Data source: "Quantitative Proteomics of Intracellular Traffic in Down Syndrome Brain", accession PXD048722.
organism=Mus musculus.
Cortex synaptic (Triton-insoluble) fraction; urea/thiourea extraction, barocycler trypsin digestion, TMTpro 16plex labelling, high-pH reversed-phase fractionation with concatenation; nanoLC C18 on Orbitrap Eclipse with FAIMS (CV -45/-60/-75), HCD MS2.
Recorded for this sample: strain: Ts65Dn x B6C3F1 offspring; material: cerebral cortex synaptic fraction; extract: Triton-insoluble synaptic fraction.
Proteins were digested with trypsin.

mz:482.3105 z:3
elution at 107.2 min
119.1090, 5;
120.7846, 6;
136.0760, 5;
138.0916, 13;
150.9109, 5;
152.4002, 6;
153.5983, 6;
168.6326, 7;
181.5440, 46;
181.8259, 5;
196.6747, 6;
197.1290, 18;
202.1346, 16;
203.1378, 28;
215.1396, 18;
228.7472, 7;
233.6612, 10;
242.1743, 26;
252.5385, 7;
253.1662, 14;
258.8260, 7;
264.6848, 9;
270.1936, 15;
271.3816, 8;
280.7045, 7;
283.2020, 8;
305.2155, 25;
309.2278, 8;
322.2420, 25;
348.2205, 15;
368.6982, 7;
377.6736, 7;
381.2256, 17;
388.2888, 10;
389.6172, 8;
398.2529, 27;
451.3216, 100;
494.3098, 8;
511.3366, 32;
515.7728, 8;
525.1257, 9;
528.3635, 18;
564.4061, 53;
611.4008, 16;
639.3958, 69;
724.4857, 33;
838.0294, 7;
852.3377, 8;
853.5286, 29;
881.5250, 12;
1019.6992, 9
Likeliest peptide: LRQLQLELK(+304.21)
Confidence in the match: 99%
Modified residues: a TMTpro tag on K9
Formula: C59[13C]7H118N16[15N]2O17
Mass error: -0.1 ppm
Protein's organism: Mus musculus
Measured neutral mass: 1443.910 Da
Stretches of unproven order: L1-R2, L6-E7
Assigned peaks:
253.1662  b2-NH3
270.1936  b2
305.2155  tag ion
381.2256  b3-NH3
398.2529  b3
451.3216  y1
494.3098  b4-NH3
511.3366  b4
564.4061  y2
611.4008  a5
639.3958  b5
853.5286  a7
881.5250  b7